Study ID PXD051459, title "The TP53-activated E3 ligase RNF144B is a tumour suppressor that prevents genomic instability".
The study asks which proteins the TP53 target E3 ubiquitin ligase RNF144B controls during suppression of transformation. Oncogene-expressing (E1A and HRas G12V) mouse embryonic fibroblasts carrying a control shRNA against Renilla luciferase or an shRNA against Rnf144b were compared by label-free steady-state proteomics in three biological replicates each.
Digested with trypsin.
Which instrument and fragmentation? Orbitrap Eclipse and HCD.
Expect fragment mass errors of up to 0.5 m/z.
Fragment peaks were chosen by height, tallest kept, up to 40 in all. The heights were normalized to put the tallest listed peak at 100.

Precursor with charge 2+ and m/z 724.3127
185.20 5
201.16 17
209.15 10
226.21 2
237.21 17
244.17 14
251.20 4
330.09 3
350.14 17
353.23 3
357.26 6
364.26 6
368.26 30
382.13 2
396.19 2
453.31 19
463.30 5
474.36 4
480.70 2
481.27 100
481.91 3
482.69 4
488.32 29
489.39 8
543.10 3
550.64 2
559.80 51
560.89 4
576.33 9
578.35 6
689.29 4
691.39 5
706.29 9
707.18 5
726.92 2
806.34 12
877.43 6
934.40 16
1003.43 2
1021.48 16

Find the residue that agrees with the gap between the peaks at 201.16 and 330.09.
It works out to 128.93, which fits glutamate (E) (residue mass 129.04).

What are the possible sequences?
1. AEEPSGADDSPSGTK, 99%

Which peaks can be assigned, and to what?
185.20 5 unassigned
201.16 17 b2
209.15 10 unassigned
226.21 2 unassigned
237.21 17 unassigned
244.17 14 unassigned
251.20 4 unassigned
330.09 3 b3
350.14 17 unassigned
353.23 3 unassigned
357.26 6 unassigned
364.26 6 unassigned
368.26 30 unassigned
382.13 2 unassigned
396.19 2 unassigned
453.31 19 unassigned
463.30 5 unassigned
474.36 4 unassigned
480.70 2 unassigned
481.27 100 unassigned
481.91 3 unassigned
482.69 4 unassigned
488.32 29 unassigned
489.39 8 unassigned
543.10 3 unassigned
550.64 2 unassigned
559.80 51 y12 2+
560.89 4 unassigned
576.33 9 y6
578.35 6 unassigned
689.29 4 unassigned
691.39 5 y7
706.29 9 unassigned
707.18 5 unassigned
726.92 2 unassigned
806.34 12 y8
877.43 6 y9
934.40 16 y10
1003.43 2 y11-H2O
1021.48 16 y11

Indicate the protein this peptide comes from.
Zinc finger CCCH domain-containing protein 11A (Zc3h11a, Q6NZF1), residues 358 to 372.

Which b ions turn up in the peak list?
b2 and b3.

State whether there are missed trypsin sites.
It has none.

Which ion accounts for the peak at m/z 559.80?
m/z: 559.80 | Ion: y12 2+ | Description: the last 12 residues (PSGADDSPSGTK), charge 2+